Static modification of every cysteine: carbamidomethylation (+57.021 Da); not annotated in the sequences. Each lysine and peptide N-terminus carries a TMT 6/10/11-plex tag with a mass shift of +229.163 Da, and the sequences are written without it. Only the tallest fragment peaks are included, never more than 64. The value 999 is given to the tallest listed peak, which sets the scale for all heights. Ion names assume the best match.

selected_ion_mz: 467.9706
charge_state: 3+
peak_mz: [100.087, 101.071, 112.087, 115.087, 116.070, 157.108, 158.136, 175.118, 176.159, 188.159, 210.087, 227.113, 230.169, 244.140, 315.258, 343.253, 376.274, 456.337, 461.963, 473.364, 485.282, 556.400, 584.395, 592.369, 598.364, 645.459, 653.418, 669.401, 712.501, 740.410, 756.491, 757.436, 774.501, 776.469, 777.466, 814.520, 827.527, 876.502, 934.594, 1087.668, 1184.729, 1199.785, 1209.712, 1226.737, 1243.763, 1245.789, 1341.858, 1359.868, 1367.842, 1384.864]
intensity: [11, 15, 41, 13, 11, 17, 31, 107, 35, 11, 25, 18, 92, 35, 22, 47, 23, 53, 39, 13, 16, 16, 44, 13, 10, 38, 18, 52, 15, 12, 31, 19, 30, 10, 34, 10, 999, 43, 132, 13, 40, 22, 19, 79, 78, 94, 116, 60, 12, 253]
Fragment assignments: {"immonium R-NH3": 112.09, "y1-H2O": 157.11, "y1": 175.12, "whole tag": 230.17, "p-H2O^3": 461.96, "y3": 645.46, "b4-NH3": 740.41, "y4-H2O": 756.49, "b4": 757.44, "y4": 774.50}
Sequences that fit:
1. RIEELKR	toss-up, 40%
2. LREELKR	long shot, 20%
Observed mass: 1400.890 Da

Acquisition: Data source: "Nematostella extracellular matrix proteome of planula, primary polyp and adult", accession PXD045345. Sample: Nematostella vectensis. The sample: material: decellularized mesoglea (extracellular matrix). The proteins underwent trypsin digestion. MS used: Q Exactive.